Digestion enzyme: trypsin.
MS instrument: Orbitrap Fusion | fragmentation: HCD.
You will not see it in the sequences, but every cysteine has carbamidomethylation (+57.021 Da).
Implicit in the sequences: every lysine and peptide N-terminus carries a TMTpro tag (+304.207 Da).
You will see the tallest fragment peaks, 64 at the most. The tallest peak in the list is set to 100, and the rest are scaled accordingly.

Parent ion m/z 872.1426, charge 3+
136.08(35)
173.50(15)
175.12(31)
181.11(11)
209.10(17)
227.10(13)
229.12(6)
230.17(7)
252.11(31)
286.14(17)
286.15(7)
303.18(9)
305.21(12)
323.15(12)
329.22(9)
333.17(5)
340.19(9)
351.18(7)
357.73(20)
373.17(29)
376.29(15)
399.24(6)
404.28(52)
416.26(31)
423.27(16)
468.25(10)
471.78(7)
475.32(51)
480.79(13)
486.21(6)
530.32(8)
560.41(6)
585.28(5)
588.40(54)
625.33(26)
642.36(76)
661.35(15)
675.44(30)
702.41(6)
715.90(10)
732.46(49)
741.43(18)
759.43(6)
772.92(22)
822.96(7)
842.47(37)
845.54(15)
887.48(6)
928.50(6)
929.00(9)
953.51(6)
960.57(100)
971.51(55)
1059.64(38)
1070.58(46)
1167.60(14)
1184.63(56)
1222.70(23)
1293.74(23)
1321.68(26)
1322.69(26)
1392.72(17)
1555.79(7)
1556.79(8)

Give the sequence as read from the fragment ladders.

A neutral mass of 2613.406 Da follows from the precursor at m/z 872.1426 with charge 3+.

Reading from the C-terminal end, the y series starts at water plus a proton (19.018):
y1 175.12: +156.10 = R
y2 303.18: +128.06 = Q
y3 416.26: +113.08 = L/I
y5 642.36: +226.10 = a mass that would fit E + P
y6 741.43: +99.07 = V
y7 842.47: +101.04 = T
y8 971.51: +129.04 = E
y9 1070.58: +99.07 = V
y10 1184.63: +114.05 = N
y11 1321.68: +137.05 = H
y12 1392.72: +71.04 = A
y13 1555.79: +163.07 = Y
Subtract the last y ion from the whole peptide (MH+): 1058.62 = an unassigned stretch

The b series goes from the N-terminus, and its starting value is a proton (1.007):
b1 404.28: +403.27 = V with the terminal +304.21
b2 475.32: +71.04 = A
b3 588.40: +113.08 = L/I
b4 675.44: +87.04 = S
b5 732.46: +57.02 = G
b6 845.54: +113.08 = L/I
b7 960.57: +115.03 = D
b8 1059.64: +99.07 = V
b9 1222.70: +163.06 = Y
b10 1293.74: +71.04 = A

Reading, N- to C-terminus: VALSGLDVYAHNVETV{226.10}LQR (unresolved stretches are given as masses). L stands for leucine or isoleucine, which have the same mass.

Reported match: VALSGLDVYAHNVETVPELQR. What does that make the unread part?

PE accounts for the 226.10 gap (calc. 226.095).
The whole peptide comes to 2613.409 Da, against 2613.406 measured.

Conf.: 0.99
Peak annotations: [(960.57, "b7"), (642.36, "y5"), (1184.63, "y10"), (971.51, "y8"), (588.40, "b3"), (404.28, "b1"), (475.32, "b2"), (732.46, "b5"), (1070.58, "y9"), (1059.64, "b8"), (842.47, "y7"), (136.08, "imm(Y)"), (175.12, "y1"), (252.11, "int. HN"), (416.26, "y3"), (675.44, "b4"), (373.17, "int. SGLD"), (625.33, "y5-NH3"), (1322.69, "y11 isotope"), (1321.68, "y11"), (1222.70, "b9"), (1293.74, "b10"), (772.92, "b12^2+"), (741.43, "y6"), (209.10, "int. AH"), (1392.72, "y12"), (286.14, "int. GLD"), (376.29, "a1"), (661.35, "y11^2+"), (845.54, "b6"), (1167.60, "y10-NH3"), (227.10, "int. PE"), (323.15, "int. AHN"), (305.21, "intact tag"), (181.11, "int. AH-CO"), (468.25, "int. PELQ"), (715.90, "b11^2+"), (929.00, "b15-NH3^2+"), (340.19, "int. PEL"), (303.18, "y2"), (1556.79, "y13 isotope"), (286.15, "y2-NH3"), (1555.79, "y13"), (351.18, "int. HNV"), (953.51, "y8-H2O"), (229.12, "int. LD"), (560.41, "a3"), (486.21, "int. YAHN"), (399.24, "y3-NH3"), (928.50, "b15-H2O^2+")]